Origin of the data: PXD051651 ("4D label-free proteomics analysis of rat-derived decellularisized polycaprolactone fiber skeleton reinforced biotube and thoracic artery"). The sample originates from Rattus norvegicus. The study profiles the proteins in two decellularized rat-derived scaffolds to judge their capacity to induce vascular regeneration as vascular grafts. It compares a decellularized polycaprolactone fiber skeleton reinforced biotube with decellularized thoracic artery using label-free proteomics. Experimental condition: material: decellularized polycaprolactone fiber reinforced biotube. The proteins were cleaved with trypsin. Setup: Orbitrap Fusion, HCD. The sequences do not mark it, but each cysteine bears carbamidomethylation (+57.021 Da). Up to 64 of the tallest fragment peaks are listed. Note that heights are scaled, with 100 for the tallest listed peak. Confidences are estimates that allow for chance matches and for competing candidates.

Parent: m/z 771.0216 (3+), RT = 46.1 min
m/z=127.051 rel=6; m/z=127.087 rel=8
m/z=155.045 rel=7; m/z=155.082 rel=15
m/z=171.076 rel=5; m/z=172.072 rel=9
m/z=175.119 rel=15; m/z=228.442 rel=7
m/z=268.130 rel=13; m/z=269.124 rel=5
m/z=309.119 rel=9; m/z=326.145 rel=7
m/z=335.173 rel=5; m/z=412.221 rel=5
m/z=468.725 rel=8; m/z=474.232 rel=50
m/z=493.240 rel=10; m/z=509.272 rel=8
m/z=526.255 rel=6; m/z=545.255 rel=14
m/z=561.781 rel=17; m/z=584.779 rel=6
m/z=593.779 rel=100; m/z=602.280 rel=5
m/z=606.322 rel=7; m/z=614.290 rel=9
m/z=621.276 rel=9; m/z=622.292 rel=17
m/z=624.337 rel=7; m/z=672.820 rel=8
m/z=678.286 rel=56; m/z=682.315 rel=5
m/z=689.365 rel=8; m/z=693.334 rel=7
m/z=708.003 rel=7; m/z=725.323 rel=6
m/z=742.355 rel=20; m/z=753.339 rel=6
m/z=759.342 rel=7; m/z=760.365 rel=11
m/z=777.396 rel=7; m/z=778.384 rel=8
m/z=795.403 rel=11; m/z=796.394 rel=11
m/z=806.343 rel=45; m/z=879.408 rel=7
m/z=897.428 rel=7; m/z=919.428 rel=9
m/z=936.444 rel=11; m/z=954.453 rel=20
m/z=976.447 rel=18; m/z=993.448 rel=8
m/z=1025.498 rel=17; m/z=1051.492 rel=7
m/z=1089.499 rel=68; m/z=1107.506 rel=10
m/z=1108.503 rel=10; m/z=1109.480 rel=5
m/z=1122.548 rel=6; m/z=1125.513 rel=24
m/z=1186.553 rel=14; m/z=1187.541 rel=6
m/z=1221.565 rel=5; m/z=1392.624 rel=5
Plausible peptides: {"GNPGPTGTIGDTGPP[+15.9949]GLQGM[+15.9949]P[+15.9949]GER": 0.75, "something unlisted": 0.25}
Assignments: 175.119 is y1, 474.232 is y4, 621.276 is y5, 678.286 is y6, 806.343 is y7, 919.428 is y8, 976.447 is y9, 1089.499 is y10, 545.255 is y10^2, 1186.553 is y11, 593.779 is y11^2, 622.292 is y12^2, 672.820 is y13^2, 993.448 is y20^2, 172.072 is b2, 269.124 is b3, 326.145 is b4, 682.315 is b8, 795.403 is b9, 1125.513 is b13, 1392.624 is b16, 614.290 is y6-64, 1025.498 is y10-64, 1122.548 is y11-64, 561.781 is y11-64^2, 584.779 is y11-18^2, 155.045 is b2-17, 309.119 is b4-17, 777.396 is b9-18, 778.384 is b9-17, 1107.506 is b13-18, 1108.503 is b13-17, 127.087 is internal PG-28, 155.082 is internal PG, 171.076 is internal P[+15.9949]G, 268.130 is internal GPP[+15.9949], 412.221 is internal P[+15.9949]GLQ, 509.272 is internal PP[+15.9949]GLQ